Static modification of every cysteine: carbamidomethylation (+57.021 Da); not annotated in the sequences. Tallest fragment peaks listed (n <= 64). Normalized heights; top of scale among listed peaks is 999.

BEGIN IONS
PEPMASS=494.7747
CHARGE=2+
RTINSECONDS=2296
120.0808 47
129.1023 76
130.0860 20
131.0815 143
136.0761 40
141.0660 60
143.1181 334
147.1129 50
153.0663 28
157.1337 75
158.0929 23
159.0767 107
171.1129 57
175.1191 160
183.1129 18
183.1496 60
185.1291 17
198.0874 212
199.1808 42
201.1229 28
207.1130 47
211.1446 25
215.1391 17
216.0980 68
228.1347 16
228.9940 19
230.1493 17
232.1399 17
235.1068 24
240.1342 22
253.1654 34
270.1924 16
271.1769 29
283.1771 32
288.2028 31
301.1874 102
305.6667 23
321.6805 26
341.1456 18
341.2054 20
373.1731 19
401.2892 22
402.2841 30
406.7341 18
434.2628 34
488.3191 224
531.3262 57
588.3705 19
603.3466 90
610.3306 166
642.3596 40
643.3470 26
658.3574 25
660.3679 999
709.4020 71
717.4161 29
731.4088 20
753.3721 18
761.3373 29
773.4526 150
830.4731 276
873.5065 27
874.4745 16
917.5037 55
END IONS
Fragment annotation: 175.1191 (y1+); 288.2028 (y2+); 401.2892 (y3+); 488.3191 (y4+); 603.3466 (y5+); 660.3679 (y6+); 773.4526 (y7+); 830.4731 (y8+); 917.5037 (y9+); 159.0767 (b2+); 216.0980 (b3+); 158.0929 (y1-NH3+); 271.1769 (y2-NH3+); 642.3596 (y6-H2O+); 643.3470 (y6-NH3+); 321.6805 (y6-H2O++); 406.7341 (y8-H2O++); 141.0660 (b2-H2O+); 198.0874 (b3-H2O+); 131.0815 (a2+); 143.1181 (internal GI-CO); 171.1129 (internal GI); 183.1129 (internal SL-H2O); 201.1229 (internal SL); 228.1347 (internal GIG); 373.1731 (internal IGDS)
Suggested sequence: ASGIGDSLLR
Confidence: 0.99
Modifications: none | Formula: C41H73N13O15 | Explained intensity: 69% | Backbone bonds with an ion: 9 of 9 | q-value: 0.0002 | Neutral mass: 987.535 Da
Likely co-fragmented peptide: IRPQDVLEEVKR (3+, m/z 494.62): 270.1924 (b2+); 402.2841 (y3+); 531.3262 (y4+); 610.3306 (b5+); 709.4020 (b6+)

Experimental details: Recorded for this sample: organism: Metallosphaera javensis; material: whole cells; treatment: none (host monoculture). Digest: trypsin. The fragmentation method was HCD, and the measurements were made on Orbitrap Exploris 480.